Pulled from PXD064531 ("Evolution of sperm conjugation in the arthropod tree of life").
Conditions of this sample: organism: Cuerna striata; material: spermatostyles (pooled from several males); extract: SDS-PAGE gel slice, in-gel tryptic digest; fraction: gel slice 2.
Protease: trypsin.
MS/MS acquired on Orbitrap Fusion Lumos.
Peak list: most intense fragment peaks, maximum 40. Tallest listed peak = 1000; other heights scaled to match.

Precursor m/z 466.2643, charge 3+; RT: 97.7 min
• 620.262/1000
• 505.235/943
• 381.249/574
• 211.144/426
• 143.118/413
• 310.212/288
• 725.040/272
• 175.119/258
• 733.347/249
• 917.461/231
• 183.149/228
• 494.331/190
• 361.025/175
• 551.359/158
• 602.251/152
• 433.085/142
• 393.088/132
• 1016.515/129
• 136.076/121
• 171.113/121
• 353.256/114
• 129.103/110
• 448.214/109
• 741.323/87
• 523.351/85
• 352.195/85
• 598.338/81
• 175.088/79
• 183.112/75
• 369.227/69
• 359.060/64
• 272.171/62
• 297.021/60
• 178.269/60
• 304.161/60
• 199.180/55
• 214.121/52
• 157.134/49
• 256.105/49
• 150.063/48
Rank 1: GLPLVAIIDGGSER
Probability correct: 0.99
Lower-ranked matches: nothing close
Calculated monoisotopic mass: 1395.7722 Da | Matched intensity: 72% | From protein: PLAT domain-containing protein (g.19233, A0A1B6GEY0) | Position in protein: 392-405
Peak annotations:
• 620.262/1000 (y6)
• 505.235/943 (y5)
• 381.249/574 (b4)
• 211.144/426 (internal-LP)
• 143.118/413 (a2)
• 310.212/288 (internal-PLV)
• 725.040/272 (unknown)
• 175.119/258 (y1)
• 733.347/249 (y7)
• 917.461/231 (y9)
• 183.149/228 (internal-LP-CO)
• 494.331/190 (internal-PLVAI)
• 361.025/175 (unknown)
• 551.359/158 (b6)
• 602.251/152 (y6-H2O)
• 433.085/142 (unknown)
• 393.088/132 (unknown)
• 1016.515/129 (unknown)
• 136.076/121 (unknown)
• 171.113/121 (b2)
• 353.256/114 (a4)
• 129.103/110 (unknown)
• 448.214/109 (y4)
• 741.323/87 (unknown)
• 523.351/85 (unknown)
• 352.195/85 (unknown)
• 598.338/81 (unknown)
• 175.088/79 (unknown)
• 183.112/75 (unknown)
• 369.227/69 (unknown)
• 359.060/64 (unknown)
• 272.171/62 (unknown)
• 297.021/60 (unknown)
• 178.269/60 (unknown)
• 304.161/60 (y2)
• 199.180/55 (unknown)
• 214.121/52 (unknown)
• 157.134/49 (unknown)
• 256.105/49 (unknown)
• 150.063/48 (unknown)